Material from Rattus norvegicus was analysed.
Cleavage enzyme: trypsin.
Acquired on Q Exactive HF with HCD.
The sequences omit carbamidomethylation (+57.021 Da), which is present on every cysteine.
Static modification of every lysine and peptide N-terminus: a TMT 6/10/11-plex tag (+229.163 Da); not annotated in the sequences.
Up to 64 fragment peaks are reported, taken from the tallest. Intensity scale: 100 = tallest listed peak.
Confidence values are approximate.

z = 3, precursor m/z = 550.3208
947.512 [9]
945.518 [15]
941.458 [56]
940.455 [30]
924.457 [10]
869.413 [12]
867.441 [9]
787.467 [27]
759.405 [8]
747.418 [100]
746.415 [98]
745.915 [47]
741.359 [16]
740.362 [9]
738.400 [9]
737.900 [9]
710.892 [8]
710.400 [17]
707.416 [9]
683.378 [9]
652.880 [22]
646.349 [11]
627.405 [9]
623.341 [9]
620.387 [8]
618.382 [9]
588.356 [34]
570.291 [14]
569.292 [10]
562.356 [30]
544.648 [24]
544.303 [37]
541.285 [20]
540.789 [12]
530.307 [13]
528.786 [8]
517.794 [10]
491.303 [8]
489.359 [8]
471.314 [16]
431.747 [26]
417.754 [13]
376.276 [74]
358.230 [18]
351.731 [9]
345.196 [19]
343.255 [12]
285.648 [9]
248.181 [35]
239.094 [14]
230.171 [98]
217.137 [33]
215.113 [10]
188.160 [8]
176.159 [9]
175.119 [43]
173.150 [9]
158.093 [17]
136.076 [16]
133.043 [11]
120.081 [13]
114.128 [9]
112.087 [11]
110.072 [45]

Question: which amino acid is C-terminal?
Lysine, K.

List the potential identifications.
1. DKCPQWK (confident, 99%)

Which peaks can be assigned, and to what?
imm. C(cam) at 133.043; tag ion at 230.171; b1 at 345.196; b2^2 at 351.731; y1 at 376.276; b3^2 at 431.747; b5^2 at 544.303; precursor-NH3^3 at 544.648; y2 at 562.356; y6^2 at 652.880; y4 at 787.467

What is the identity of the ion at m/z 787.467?
m/z 787.467, ion y4, the last 4 residues (PQWK), charge 1+.

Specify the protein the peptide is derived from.
H(+)/Cl(-) exchange transporter 3 (Clcn3, P51792), residues 185 to 191.